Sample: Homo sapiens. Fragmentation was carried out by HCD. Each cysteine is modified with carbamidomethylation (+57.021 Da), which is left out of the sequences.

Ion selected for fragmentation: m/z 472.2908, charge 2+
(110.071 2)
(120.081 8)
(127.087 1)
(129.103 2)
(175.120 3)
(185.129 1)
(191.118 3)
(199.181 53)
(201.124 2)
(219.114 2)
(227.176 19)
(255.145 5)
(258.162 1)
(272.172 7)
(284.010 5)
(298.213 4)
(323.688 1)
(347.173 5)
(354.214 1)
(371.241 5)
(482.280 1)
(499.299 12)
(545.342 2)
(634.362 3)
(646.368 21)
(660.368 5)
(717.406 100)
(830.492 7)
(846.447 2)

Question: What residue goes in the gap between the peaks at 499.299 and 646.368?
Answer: The interval measures 147.069 and matches phenylalanine (F), residue mass 147.068.

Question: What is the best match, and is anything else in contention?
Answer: LIAFQVPR
Probability correct: 0.99

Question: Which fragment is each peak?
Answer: y1 = 175.120; y2 = 272.172; y3 = 371.241; y4 = 499.299; y5 = 646.368; y5²⁺ = 323.688; y6 = 717.406; y7 = 830.492; b2 = 227.176; b3 = 298.213; y2-NH3 = 255.145; y3-NH3 = 354.214; a2 = 199.181; int IA = 185.129; int AF-CO = 191.118; int AF = 219.114; int AFQ = 347.173; imm. F = 120.081

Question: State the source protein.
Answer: RanBP2-like and GRIP domain-containing protein 3 (RGPD3, A6NKT7), residues 322 to 329; the same sequence is also encoded elsewhere (other genes: 4).

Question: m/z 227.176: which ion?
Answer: mz=227.176; ion=b2; description=the first 2 residues (LI), charge 1+